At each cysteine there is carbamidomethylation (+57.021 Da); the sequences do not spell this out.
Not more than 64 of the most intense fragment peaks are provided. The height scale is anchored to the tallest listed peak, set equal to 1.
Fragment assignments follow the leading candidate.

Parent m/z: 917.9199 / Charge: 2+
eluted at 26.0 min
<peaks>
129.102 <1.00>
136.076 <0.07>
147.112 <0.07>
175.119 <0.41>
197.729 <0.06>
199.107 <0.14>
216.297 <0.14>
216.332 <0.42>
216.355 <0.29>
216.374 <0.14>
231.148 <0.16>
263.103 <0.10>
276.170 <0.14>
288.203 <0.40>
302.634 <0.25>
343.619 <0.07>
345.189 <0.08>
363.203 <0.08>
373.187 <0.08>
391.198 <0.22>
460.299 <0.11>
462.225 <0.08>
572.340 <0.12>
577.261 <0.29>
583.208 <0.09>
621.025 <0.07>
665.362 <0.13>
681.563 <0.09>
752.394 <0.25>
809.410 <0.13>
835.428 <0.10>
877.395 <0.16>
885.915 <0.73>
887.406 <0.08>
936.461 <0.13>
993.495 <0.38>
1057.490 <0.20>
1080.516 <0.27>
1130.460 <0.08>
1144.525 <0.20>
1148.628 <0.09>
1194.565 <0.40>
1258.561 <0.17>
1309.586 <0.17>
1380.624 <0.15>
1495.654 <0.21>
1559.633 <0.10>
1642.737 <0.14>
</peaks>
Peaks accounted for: 175.12 -> y1 +R, 288.20 -> y2 +L, 665.36 -> y5 +TFE, 752.39 -> y6 +S, 1057.49 -> y9 +GTM[+15.9949], 1144.53 -> y10 +S, 1258.56 -> y11 +N, 276.17 -> b2 +KF, 391.20 -> b3 +D, 577.26 -> b5 +AD, 835.43 -> y7-CH4SO, 993.50 -> y9-CH4SO, 1642.74 -> y15-CH4SO, 373.19 -> b3-H2O, 363.20 -> a3, 885.92 -> p-CH4SO^2+
Suggested sequence: KFDADNSGTM[+15.9949]STFELR
Confidence: 0.99
PTMs: oxidation on M10; Formula: C77H119N21O29S; Monoisotopic mass: 1833.8203 Da; Precursor error: +2.7 ppm; Explained intensity: 42%; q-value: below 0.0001; Source protein: Calpain A (EmuJ_000911200, A0A068Y9K5); Protein positions: 741-756; Protein's organism: Echinococcus multilocularis; Neutral mass: 1833.825 Da; Order not shown by the fragments: K1-F2, A4-D5, G8-M10, T12-E14

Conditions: The sample under study is from Echinococcus multilocularis. The sample: material: metacestode vesicle tissue; method: nanoLC C18, Q Exactive, data-dependent label-free. Cleaved with trypsin. The peptide ions were fragmented by HCD.